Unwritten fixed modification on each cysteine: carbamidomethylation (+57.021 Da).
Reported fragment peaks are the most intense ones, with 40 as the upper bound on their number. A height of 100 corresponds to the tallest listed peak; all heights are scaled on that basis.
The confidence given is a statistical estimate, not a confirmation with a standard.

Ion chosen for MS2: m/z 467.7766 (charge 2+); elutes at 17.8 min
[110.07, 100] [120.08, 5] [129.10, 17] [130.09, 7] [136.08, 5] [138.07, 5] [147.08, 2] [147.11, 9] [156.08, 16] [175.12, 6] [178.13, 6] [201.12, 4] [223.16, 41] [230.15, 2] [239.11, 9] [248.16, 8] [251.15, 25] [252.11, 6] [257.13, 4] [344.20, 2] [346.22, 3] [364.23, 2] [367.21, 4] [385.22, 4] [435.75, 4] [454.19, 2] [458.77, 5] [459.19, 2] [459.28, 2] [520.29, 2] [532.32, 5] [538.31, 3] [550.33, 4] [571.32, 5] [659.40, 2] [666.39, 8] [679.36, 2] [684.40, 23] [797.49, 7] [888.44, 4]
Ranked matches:
  HIISVHTK 50%
  HILSVHTK 50%
The sequence fits with Ile and with Leu.
Neutral mass: 933.539 Da
Annotation, taking the likeliest candidate:
imm. H	110.07
y1-H2O	129.10
y1-NH3	130.09
y1	147.11
int. IS	201.12
a2	223.16
y2-H2O	230.15
int. HT	239.11
y2	248.16
b2	251.15
b6 2+	344.20
b3-H2O	346.22
b3	364.23
y3-H2O	367.21
y3	385.22
parent-H2O 2+	458.77
b5-H2O	532.32
b5	550.33
y5	571.32
y6-H2O	666.39
y6	684.40
y7	797.49

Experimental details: The material is from Homo sapiens. Sample details: strain: MCF7; material: cell line. Enzyme used for proteolysis: trypsin. Acquired with HCD fragmentation.